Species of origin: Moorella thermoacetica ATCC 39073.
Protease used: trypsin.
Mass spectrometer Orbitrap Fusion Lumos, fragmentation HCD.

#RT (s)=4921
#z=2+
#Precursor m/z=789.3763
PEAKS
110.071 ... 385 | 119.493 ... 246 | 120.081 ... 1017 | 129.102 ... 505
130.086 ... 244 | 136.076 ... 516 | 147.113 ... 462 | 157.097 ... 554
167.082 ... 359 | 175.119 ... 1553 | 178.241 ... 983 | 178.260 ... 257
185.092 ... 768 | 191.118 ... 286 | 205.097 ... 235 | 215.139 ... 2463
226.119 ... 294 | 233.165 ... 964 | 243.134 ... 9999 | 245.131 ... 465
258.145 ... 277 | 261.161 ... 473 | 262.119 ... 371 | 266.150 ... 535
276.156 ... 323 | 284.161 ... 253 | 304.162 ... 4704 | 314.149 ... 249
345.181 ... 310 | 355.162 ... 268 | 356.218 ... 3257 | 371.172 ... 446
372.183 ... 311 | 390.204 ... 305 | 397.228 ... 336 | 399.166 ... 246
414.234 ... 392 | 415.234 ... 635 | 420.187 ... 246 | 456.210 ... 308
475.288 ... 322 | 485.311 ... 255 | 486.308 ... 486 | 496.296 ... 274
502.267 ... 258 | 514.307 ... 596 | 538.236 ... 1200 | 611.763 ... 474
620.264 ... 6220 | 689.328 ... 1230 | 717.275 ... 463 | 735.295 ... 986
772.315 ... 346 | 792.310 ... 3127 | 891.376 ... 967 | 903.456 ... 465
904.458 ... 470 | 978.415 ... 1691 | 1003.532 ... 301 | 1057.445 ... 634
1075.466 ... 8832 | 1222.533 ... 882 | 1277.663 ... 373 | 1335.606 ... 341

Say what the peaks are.
120.081 (imm F), 129.102 (internal VG-CO), 157.097 (internal VG), 167.082 (internal PS-H2O), 175.119 (y1), 185.092 (internal PS), 215.139 (a2), 233.165 (internal LF-CO), 243.134 (b2), 261.161 (internal LF), 266.150 (internal PSV-H2O), 284.161 (internal PSV), 304.162 (y2), 356.218 (b3), 390.204 (internal ELF), 456.210 (internal PSVGN(deam)), 538.236 (y11++), 620.264 (y6), 717.275 (y7-H2O), 735.295 (y7), 792.310 (y8), 891.376 (y9), 978.415 (y10), 1057.445 (y11-H2O), 1075.466 (y11), 1222.533 (y12), 1335.606 (y13)

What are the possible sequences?
LELFPSVGN(deam)GSGDER - 99%

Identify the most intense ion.
m/z 243.134 is labelled b2, which refers to the first 2 residues (LE), charge 1+.

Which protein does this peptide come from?
Ferredoxin (Moth_1200, Q2RJ75), residues 618 to 632 (other genes whose proteins hold it: 2).